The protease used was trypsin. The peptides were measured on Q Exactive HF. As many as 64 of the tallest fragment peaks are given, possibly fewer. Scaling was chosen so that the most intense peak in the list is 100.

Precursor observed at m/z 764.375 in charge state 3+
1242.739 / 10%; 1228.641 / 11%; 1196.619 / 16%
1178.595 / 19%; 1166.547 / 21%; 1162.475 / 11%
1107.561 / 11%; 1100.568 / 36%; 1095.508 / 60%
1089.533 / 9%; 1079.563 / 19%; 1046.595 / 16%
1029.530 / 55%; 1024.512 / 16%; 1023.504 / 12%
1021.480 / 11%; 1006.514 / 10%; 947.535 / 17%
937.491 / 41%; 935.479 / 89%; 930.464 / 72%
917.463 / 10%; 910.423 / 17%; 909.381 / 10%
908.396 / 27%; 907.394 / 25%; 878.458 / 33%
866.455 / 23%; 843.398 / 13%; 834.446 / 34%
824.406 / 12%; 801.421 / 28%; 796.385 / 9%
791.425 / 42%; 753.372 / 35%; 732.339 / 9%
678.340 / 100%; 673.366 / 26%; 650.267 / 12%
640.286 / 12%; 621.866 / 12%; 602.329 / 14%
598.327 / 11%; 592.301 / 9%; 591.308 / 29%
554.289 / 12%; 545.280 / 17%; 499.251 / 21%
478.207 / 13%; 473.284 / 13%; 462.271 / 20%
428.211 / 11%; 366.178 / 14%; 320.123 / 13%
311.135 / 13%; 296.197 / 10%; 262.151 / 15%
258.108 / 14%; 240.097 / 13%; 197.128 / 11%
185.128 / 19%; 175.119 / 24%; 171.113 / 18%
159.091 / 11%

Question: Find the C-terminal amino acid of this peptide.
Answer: Arginine, R.

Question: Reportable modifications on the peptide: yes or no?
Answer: Yes. On the peptide: carbamidomethylation on C4 and carbamidomethylation on C13.

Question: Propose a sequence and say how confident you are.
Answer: LAGC(cam)THILASTAC(cam)GSLSESISR
Match confidence: confident, 99%

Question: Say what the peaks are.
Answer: 175.12 y1 +R; 262.15 y2 +S; 462.27 y4 +SI; 591.31 y5 +E; 678.34 y6 +S; 791.43 y7 +L; 878.46 y8 +S; 935.48 y9 +G; 1095.51 y10 +C(cam); 1166.55 y11 +A; 185.13 b2 +LA; 640.29 b6; 753.37 b7 +I; 866.46 b8 +L; 937.49 b9 +A; 917.46 y9-H2O; 1006.51 b10-H2O; 1107.56 b11-H2O; 554.29 b11-H2O(2+); 1178.60 b12-H2O

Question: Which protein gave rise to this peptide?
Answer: S-methyl-5'-thioadenosine phosphorylase (100114672, A0A7M7IPE6), residues 84 to 105.

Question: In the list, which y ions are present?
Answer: y1, y2, y4, y5, y6, y7, y8, y9, y10 and y11.